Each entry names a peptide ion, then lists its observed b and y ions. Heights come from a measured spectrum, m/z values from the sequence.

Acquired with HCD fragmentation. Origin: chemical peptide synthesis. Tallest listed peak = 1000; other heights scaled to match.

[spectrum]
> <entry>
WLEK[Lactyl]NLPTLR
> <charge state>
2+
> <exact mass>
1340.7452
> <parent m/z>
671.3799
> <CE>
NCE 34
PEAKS
175.119 / 275 = y1
288.203 / 70 = y2
300.171 / 151 = b2
389.251 / 46 = y3
429.213 / 77 = b3
457.277 / 14 = y7 2+
486.303 / 671 = y4
599.388 / 190 = y5
629.329 / 30 = b4
713.430 / 487 = y6
913.547 / 449 = y7
1042.589 / 1000 = y8
1155.673 / 394 = y9

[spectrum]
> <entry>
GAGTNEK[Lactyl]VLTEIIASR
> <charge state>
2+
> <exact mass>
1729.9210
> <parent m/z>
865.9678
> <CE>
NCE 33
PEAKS
129.066 / 36 = b2
175.119 / 118 = y1
186.087 / 30 = b3
262.151 / 83 = y2
287.135 / 53 = b4
333.188 / 227 = y3
401.178 / 22 = b5
446.272 / 161 = y4
530.221 / 60 = b6
559.356 / 171 = y5
688.399 / 162 = y6
730.337 / 56 = b7
789.446 / 527 = y7
829.405 / 32 = b8
902.531 / 1000 = y8
942.489 / 14 = b9
1001.599 / 866 = y9
1201.715 / 458 = y10
1330.758 / 242 = y11
1444.801 / 159 = y12

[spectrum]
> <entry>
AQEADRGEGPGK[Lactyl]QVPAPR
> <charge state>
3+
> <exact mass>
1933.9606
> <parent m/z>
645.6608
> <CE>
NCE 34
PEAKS
172.108 / 31 = y3 2+
175.119 / 169 = y1
200.103 / 239 = b2
220.634 / 91 = y4 2+
270.169 / 9 = y5 2+
272.172 / 81 = y2
329.146 / 44 = b3
400.183 / 16 = b4
440.262 / 1000 = y4
511.293 / 46 = y9 2+
539.330 / 240 = y5
539.804 / 25 = y10 2+
634.797 / 45 = b12 2+
667.389 / 305 = y6
671.311 / 25 = b6
698.826 / 19 = b13 2+
710.886 / 88 = y13 2+
728.332 / 17 = b7
768.400 / 60 = y14 2+
803.918 / 342 = y15 2+
857.375 / 124 = b8
867.505 / 45 = y7
868.440 / 844 = y16 2+
914.396 / 153 = b9
924.526 / 50 = y8
1021.579 / 31 = y9
1068.470 / 99 = b11
1078.600 / 61 = y10
1264.664 / 28 = y12
1268.587 / 79 = b12
1396.645 / 32 = b13
1495.714 / 11 = b14

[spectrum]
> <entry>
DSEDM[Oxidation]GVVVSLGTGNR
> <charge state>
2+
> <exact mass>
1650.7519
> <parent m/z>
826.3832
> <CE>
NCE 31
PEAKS
175.119 / 139 = y1
203.066 / 85 = b2
289.162 / 31 = y2
332.109 / 74 = b3
346.183 / 193 = y3
447.136 / 196 = b4
447.231 / 72 = y4
504.252 / 486 = y5
594.171 / 63 = b5
617.337 / 112 = y6
651.193 / 91 = b6
704.369 / 776 = y7
750.261 / 142 = b7
803.437 / 614 = y8
849.329 / 104 = b8
902.505 / 1000 = y9
948.398 / 18 = b9
1001.574 / 156 = y10
1058.595 / 304 = y11
1148.514 / 15 = b11
1205.631 / 36 = y12
1306.583 / 17 = b13
1320.658 / 48 = y13
1363.605 / 10 = b14
1449.700 / 7 = y14

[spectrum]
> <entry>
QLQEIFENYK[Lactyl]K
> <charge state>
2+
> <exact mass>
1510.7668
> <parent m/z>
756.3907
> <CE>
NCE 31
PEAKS
147.113 / 309 = y1
242.150 / 383 = b2
347.229 / 391 = y2
370.208 / 164 = b3
450.727 / 9 = y6 2+
499.251 / 116 = b4
507.269 / 21 = y7 2+
510.292 / 146 = y3
612.335 / 29 = b5
624.335 / 269 = y4
635.819 / 8 = y9 2+
753.378 / 344 = y5
759.404 / 25 = b6
900.446 / 1000 = y6
1013.530 / 371 = y7
1142.573 / 407 = y8
1165.552 / 7 = b9
1270.631 / 176 = y9
1365.668 / 10 = b10
1383.715 / 63 = y10

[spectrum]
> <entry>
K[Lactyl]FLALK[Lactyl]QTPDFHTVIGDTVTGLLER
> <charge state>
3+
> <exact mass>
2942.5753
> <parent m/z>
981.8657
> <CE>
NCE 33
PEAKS
175.119 / 226 = y1
304.162 / 58 = y2
348.192 / 909 = b2
417.246 / 95 = y3
461.276 / 1000 = b3
487.289 / 32 = b7 2+
532.313 / 337 = b4
587.351 / 91 = y5
645.397 / 127 = b5
688.399 / 156 = y6
755.915 / 72 = y14 2+
787.467 / 62 = y7
829.449 / 98 = y15 2+
845.513 / 63 = b6
888.515 / 429 = y8
935.489 / 278 = y17 2+
986.013 / 214 = y18 2+
1003.542 / 111 = y9
1050.042 / 53 = y19 2+
1060.563 / 941 = y10
1128.599 / 70 = b19 2+
1150.100 / 329 = y20 2+
1173.647 / 769 = y11
1206.642 / 231 = y21 2+
1207.634 / 300 = b21 2+
1242.161 / 217 = y22 2+
1272.716 / 455 = y12
1298.703 / 158 = y23 2+
1372.237 / 40 = y24 2+
1373.763 / 618 = y13
1510.822 / 234 = y14
1657.891 / 103 = y15
1869.970 / 198 = y17
1971.018 / 53 = y18

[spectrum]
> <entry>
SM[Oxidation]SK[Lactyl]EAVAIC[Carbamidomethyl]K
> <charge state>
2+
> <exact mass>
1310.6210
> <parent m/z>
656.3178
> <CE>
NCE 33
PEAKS
147.113 / 833 = y1
235.075 / 1000 = b2
322.107 / 279 = b3
651.265 / 199 = b5

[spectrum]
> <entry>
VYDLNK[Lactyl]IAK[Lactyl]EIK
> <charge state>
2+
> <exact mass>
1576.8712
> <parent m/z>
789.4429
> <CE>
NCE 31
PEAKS
147.113 / 1000 = y1
260.197 / 360 = y2
263.139 / 239 = b2
378.166 / 522 = b3
487.300 / 11 = y7 2+
491.250 / 93 = b4
495.269 / 44 = b8 2+
544.322 / 38 = y8 2+
589.356 / 234 = y4
659.848 / 27 = b10 2+
660.393 / 622 = y5
773.477 / 621 = y6
805.409 / 73 = b6
918.493 / 50 = b7
973.593 / 176 = y7
989.530 / 68 = b8
1087.636 / 228 = y8
1189.646 / 18 = b9
1200.720 / 93 = y9
1315.747 / 159 = y10
1431.773 / 33 = b11

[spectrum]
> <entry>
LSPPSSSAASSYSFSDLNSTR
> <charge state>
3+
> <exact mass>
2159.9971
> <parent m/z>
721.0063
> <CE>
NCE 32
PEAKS
175.119 / 672 = y1
201.123 / 442 = b2
298.176 / 65 = b3
353.180 / 11 = y6 2+
363.199 / 221 = y3
470.230 / 25 = y8 2+
477.242 / 463 = y4
482.261 / 5 = b5
569.293 / 20 = b6
590.326 / 359 = y5
595.278 / 17 = y10 2+
656.325 / 6 = b7
705.353 / 523 = y6
717.828 / 26 = y13 2+
727.362 / 144 = b8
792.385 / 1000 = y7
798.399 / 61 = b9
840.379 / 21 = y16 2+
885.431 / 46 = b10
939.453 / 606 = y8
972.463 / 188 = b11
980.948 / 91 = y19 2+
1026.485 / 485 = y9
1189.548 / 126 = y10
1363.612 / 29 = y12
1369.627 / 8 = b14
1571.686 / 12 = b16

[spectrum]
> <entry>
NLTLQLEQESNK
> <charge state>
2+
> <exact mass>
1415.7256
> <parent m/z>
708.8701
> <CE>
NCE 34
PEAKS
147.113 / 315 = y1
228.134 / 1000 = b2
261.156 / 230 = y2
329.182 / 404 = b3
348.188 / 318 = y3
442.266 / 115 = b4
477.230 / 292 = y4
605.289 / 323 = y5
734.332 / 682 = y6
847.416 / 856 = y7
975.474 / 511 = y8
1088.558 / 597 = y9
1189.606 / 791 = y10

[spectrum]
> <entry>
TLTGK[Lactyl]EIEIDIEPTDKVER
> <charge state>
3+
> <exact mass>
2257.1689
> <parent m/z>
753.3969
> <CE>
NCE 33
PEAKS
175.119 / 253 = y1
215.139 / 419 = b2
287.166 / 32 = b5 2+
304.162 / 45 = y2
316.187 / 59 = b3
374.203 / 26 = y6 2+
403.230 / 51 = y3
422.730 / 277 = y7 2+
487.251 / 16 = y8 2+
531.325 / 211 = y4
543.793 / 44 = y9 2+
573.324 / 60 = b5
601.307 / 152 = y10 2+
646.352 / 38 = y5
657.849 / 90 = y11 2+
702.367 / 40 = b6
722.370 / 116 = y12 2+
747.400 / 83 = y6
778.912 / 145 = y13 2+
815.451 / 29 = b7
843.433 / 241 = y14 2+
844.452 / 1000 = y7
864.433 / 35 = b15 2+
943.491 / 52 = y15 2+
944.494 / 66 = b8
972.002 / 159 = y16 2+
973.495 / 364 = y8
1022.526 / 200 = y17 2+
1086.579 / 283 = y9
1172.604 / 52 = b10
1201.606 / 470 = y10
1314.690 / 253 = y11
1443.733 / 233 = y12
1556.817 / 82 = y13
1685.859 / 33 = y14